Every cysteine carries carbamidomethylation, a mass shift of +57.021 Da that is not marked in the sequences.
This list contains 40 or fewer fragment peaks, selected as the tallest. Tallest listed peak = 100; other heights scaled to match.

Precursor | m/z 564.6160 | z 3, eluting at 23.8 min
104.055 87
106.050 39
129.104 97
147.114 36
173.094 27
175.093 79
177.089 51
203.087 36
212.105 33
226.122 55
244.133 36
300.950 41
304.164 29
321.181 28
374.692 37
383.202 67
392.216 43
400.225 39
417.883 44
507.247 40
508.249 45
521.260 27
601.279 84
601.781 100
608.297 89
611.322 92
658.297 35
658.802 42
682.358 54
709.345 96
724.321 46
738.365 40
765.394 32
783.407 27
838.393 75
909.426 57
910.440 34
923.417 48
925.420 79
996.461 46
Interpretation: KAEAPNATAETSEASSK
Confidence: 99%
Alternatives: none close
Mods: none | Calculated monoisotopic mass: 1690.8010 Da | Mass error: +14.9 ppm | Explained intensity: 45% | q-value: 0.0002 | Protein match: HDIG domain-containing protein (RAK27_04860, A0AAW9JTQ0) | Order not shown by the fragments: K1-A4, P5-N6
Labelled peaks:
104.055 87 n/a
106.050 39 n/a
129.104 97 y_1-H2O
147.114 36 y_1
173.094 27 n/a
175.093 79 n/a
177.089 51 n/a
203.087 36 n/a
212.105 33 n/a
226.122 55 internal ATA-H2O
244.133 36 internal ATA
300.950 41 n/a
304.164 29 n/a
321.181 28 y_3
374.692 37 n/a
383.202 67 b_8-H2O 2+
392.216 43 y_4
400.225 39 b_4
417.883 44 n/a
507.247 40 n/a
508.249 45 n/a
521.260 27 y_5
601.279 84 n/a
601.781 100 n/a
608.297 89 y_6
611.322 92 b_6
658.297 35 n/a
658.802 42 n/a
682.358 54 b_7
709.345 96 y_7
724.321 46 n/a
738.365 40 n/a
765.394 32 b_8-H2O
783.407 27 b_8
838.393 75 y_8
909.426 57 y_9
910.440 34 n/a
923.417 48 n/a
925.420 79 n/a
996.461 46 n/a

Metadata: Protein digestion was performed with trypsin. Mass spectrometer Q Exactive HF-X, fragmentation HCD.